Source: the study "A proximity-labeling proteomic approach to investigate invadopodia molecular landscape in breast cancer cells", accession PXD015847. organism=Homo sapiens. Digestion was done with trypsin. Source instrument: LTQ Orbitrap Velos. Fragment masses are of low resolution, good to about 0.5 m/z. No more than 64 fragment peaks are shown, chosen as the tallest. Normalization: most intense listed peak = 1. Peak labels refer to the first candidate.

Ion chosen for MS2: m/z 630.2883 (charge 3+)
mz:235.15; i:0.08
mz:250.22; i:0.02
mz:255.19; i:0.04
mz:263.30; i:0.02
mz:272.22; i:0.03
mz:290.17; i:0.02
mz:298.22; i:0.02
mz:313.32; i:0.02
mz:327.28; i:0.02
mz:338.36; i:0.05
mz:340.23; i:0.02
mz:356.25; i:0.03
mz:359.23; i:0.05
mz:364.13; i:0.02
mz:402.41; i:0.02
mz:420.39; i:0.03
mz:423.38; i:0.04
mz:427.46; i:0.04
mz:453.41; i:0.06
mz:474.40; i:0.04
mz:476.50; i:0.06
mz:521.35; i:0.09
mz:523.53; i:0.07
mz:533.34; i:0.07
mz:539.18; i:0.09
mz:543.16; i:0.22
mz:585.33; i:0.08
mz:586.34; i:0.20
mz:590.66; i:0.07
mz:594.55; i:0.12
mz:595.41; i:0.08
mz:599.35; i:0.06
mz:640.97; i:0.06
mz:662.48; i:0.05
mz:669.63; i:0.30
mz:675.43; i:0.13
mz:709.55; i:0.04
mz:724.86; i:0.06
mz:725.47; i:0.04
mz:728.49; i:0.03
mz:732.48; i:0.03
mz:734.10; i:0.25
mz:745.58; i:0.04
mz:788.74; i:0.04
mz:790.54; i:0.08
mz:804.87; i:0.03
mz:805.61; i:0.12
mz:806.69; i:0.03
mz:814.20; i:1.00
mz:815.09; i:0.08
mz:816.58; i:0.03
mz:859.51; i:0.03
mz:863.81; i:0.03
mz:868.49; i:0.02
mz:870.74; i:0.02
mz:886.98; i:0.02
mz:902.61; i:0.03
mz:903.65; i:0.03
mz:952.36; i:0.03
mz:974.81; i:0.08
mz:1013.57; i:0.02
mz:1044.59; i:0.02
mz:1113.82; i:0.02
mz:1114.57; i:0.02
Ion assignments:
521.35	y5
675.43	y7
902.61	y10
640.97	y13++
669.63	y14++
734.10	y15++
814.20	y16++
543.16	y16+++
263.30	b2
235.15	a2
Best candidate: YVC(cam)EGPSH(cam)GGLPGASSEK
Conf.: 60%
Alternative assignments: YVC(cam)E(cam)GPSHGGLPGASSEK (confidence 5%)
The site of the modification is ambiguous.